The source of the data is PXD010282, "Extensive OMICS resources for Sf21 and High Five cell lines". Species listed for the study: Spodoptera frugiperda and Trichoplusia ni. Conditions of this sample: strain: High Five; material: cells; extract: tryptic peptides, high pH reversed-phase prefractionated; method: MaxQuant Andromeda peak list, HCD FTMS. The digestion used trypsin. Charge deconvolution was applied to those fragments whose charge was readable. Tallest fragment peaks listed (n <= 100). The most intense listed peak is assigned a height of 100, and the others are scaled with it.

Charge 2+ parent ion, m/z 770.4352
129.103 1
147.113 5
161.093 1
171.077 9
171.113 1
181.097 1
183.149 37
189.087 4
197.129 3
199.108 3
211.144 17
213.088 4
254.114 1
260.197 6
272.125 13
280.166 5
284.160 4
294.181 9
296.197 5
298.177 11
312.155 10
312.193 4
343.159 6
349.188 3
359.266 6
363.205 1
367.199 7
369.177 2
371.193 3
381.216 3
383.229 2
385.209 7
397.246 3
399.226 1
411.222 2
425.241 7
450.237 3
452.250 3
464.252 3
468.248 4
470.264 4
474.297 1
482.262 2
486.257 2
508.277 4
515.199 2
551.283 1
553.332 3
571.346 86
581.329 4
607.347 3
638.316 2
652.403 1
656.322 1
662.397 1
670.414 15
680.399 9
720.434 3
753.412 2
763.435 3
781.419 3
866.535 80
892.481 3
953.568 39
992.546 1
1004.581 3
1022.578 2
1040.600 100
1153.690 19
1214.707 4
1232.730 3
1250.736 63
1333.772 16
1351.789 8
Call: TSTPISSPVVPDVLK
Match probability: 0.99
Modified residues: none
Calculated monoisotopic mass: 1538.8556 Da
Bond coverage: 12 of 14
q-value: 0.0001
From protein: Nuclear pore complex protein Nup214 (LOC113491935, A0A7E5V9H4)
Location: 1050-1064
Taxon: Trichoplusia ni
Neutral mass: 1538.856 Da
Assignments:
129.103 y1-H2O
147.113 y1
161.093 a2
171.077 b2-H2O
171.113 int TP-CO
181.097 int TP-H2O
183.149 int PI-CO
189.087 b2
197.129 int PV
199.108 int TP
211.144 int PI
213.088 int PD
260.197 y2
272.125 b3-H2O
280.166 int PIS-H2O
284.160 int SPV
294.181 int TPI-H2O
296.197 int PVV
298.177 int PIS
312.155 int VPD
312.193 int TPI
359.266 y3
369.177 b4-H2O
371.193 int SSPV
383.229 int SPVV
385.209 int PISS
399.226 int STPI
411.222 int VVPD
425.241 int PDVL
474.297 y4
482.262 b5-H2O
508.277 int PVVPD
553.332 y5-H2O
571.346 y5
581.329 int PISSPV
607.347 int PVVPDV
652.403 y6-H2O
656.322 b7-H2O
670.414 y6
866.535 y8
953.568 y9
1040.600 y10
1153.690 y11
1232.730 y12-H2O
1250.736 y12
1333.772 y13-H2O
1351.789 y13